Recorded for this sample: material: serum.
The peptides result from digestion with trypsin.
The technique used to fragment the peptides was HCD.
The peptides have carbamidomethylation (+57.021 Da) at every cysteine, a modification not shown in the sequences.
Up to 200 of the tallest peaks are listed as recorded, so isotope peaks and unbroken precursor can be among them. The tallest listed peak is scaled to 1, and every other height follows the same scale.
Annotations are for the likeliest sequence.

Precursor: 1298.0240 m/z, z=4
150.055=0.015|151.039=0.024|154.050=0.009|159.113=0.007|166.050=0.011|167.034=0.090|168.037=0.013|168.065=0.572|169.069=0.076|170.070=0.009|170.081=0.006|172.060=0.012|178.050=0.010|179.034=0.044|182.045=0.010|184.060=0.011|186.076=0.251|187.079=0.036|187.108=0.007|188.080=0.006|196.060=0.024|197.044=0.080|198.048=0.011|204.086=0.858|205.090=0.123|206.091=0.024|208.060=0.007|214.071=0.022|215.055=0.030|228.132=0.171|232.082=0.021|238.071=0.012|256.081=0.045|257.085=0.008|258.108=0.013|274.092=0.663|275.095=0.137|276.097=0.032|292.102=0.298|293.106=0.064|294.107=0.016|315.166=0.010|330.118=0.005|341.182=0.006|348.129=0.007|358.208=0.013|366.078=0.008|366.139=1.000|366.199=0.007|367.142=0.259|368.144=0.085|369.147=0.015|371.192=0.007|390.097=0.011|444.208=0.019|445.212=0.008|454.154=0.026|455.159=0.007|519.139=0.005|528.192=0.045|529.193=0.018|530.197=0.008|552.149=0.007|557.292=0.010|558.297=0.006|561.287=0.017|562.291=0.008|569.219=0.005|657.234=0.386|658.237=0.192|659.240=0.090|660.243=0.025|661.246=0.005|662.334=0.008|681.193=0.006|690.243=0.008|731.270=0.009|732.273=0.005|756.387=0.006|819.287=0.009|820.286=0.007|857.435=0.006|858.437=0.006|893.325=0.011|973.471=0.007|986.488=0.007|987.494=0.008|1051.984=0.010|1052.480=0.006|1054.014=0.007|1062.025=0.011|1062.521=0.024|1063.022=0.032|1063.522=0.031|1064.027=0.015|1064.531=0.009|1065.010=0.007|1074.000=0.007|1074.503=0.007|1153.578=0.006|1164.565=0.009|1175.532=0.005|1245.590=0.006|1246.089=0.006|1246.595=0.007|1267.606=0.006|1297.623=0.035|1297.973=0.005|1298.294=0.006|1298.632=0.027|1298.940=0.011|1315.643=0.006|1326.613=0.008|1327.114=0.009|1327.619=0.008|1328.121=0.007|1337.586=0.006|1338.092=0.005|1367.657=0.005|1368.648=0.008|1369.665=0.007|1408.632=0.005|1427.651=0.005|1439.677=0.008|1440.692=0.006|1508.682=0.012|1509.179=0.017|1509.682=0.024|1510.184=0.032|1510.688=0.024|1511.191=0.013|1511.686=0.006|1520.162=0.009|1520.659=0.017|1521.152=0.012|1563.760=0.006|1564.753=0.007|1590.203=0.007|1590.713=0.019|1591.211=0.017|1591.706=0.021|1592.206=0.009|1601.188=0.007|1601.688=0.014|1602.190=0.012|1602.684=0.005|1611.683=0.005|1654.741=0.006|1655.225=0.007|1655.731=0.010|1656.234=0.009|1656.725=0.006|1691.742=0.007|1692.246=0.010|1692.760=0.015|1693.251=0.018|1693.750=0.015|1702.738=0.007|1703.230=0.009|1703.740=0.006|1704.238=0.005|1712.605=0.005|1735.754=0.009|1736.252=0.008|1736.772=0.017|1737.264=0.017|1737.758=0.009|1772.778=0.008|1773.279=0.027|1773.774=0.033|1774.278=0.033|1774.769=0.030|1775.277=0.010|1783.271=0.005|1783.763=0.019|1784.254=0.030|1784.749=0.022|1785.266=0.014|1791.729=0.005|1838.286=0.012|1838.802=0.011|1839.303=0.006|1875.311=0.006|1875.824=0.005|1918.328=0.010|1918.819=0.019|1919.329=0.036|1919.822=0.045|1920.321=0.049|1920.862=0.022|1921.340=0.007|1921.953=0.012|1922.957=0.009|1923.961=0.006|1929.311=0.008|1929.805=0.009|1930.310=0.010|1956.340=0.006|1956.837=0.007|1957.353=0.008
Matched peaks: -
Best candidate: unknown
Measured neutral mass: 5188.067 Da